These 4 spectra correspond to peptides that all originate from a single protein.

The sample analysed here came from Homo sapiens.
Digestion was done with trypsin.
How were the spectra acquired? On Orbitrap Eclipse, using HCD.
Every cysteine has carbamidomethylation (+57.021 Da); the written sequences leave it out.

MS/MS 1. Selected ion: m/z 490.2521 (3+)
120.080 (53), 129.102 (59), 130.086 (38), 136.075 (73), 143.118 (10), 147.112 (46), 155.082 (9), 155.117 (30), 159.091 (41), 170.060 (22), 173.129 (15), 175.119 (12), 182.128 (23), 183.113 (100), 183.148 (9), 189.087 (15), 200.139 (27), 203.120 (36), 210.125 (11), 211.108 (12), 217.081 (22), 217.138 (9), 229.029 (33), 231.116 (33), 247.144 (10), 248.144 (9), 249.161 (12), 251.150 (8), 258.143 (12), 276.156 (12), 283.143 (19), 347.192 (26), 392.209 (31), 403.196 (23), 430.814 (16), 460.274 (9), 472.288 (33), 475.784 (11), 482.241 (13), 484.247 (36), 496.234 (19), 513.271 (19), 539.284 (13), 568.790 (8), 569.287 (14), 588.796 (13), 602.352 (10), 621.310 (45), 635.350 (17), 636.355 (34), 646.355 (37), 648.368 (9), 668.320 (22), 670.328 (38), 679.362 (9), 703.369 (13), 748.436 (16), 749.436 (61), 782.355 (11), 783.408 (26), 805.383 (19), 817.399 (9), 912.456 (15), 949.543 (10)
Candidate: QVSELEHWIAEK - 99%
Fragment annotation: 129.102 (y1-H2O); 130.086 (y1-NH3); 147.112 (y1); 159.091 (imm W); 200.139 (a2); 210.125 (b2-H2O); 211.108 (b2-NH3); 258.143 (y2-H2O); 276.156 (y2); 347.192 (y3); 392.209 (y6 2+); 403.196 (b7-H2O 2+); 460.274 (y4); 484.247 (precursor-H2O 3+); 496.234 (b8-H2O 2+); 513.271 (y8 2+); 539.284 (b5-H2O); 568.790 (y9-H2O 2+); 569.287 (y9-NH3 2+); 621.310 (y10 2+); 646.355 (y5); 668.320 (b6-H2O); 783.408 (y6); 805.383 (b7-H2O); 912.456 (y7)

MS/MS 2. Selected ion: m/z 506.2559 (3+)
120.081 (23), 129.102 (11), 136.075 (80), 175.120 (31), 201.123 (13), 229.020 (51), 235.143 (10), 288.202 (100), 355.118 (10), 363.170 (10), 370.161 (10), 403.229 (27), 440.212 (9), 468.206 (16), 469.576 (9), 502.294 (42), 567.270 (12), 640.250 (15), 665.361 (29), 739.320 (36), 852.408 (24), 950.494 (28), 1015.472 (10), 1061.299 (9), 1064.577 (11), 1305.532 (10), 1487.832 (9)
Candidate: VGCHIGDLYVDLR - 99%
Fragment annotation: 129.102 (a2); 136.075 (imm Y); 175.120 (y1); 288.202 (y2); 355.118 (int(GCH)); 370.161 (b7 2+); 403.229 (y3); 502.294 (y4); 567.270 (b5); 665.361 (y5); 739.320 (b7); 852.408 (b8); 950.494 (y8); 1015.472 (b9)

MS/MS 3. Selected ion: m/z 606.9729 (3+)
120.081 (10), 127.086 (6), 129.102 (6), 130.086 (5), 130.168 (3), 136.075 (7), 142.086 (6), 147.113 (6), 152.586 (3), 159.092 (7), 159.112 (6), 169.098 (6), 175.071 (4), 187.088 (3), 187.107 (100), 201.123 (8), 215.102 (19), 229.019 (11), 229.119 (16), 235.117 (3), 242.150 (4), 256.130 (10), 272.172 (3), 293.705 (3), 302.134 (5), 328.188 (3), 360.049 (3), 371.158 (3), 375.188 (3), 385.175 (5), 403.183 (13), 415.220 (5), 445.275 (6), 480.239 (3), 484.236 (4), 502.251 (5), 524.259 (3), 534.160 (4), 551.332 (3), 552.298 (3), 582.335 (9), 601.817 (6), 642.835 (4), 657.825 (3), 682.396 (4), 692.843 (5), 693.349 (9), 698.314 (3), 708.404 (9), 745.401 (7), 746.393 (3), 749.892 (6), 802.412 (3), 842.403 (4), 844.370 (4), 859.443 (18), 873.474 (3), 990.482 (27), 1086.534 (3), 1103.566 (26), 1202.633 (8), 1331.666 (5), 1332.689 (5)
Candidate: DVSSVEVLMNYHQGLK - 99%
Fragment annotation: 129.102 (y1-H2O); 130.086 (y1-NH3); 136.075 (imm Y); 147.113 (y1); 159.112 (y3 2+); 175.071 (int(SS)); 187.107 (a2); 201.123 (int(VE-CO)); 215.102 (b2); 229.119 (int(VE)); 302.134 (b3); 328.188 (int(VEV)); 371.158 (b4-H2O); 403.183 (int(SSVE)); 415.220 (int(SVEV)); 445.275 (y4); 582.335 (y5); 601.817 (y10 2+); 657.825 (y11-NH3 2+); 745.401 (y6); 842.403 (y7-NH3); 859.443 (y7); 990.482 (y8); 1086.534 (y9-NH3); 1103.566 (y9); 1202.633 (y10); 1331.666 (y11)

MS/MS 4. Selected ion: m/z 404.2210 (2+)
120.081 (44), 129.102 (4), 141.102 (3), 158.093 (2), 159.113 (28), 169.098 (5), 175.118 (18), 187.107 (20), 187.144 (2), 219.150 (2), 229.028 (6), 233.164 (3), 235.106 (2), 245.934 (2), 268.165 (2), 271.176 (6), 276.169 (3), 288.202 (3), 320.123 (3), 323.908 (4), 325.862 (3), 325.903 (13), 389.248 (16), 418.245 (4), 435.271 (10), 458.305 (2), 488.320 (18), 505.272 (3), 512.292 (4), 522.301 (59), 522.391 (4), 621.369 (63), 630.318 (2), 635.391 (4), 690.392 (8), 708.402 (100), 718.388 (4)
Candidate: DGFVLTR - 99%
Fragment annotation: 120.081 (imm F); 158.093 (y1-NH3); 175.118 (y1); 276.169 (y2); 320.123 (b3); 389.248 (y3); 488.320 (y4); 635.391 (y5)

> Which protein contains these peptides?
Spectrin beta chain, non-erythrocytic 4 (SPTBN4, Q9H254).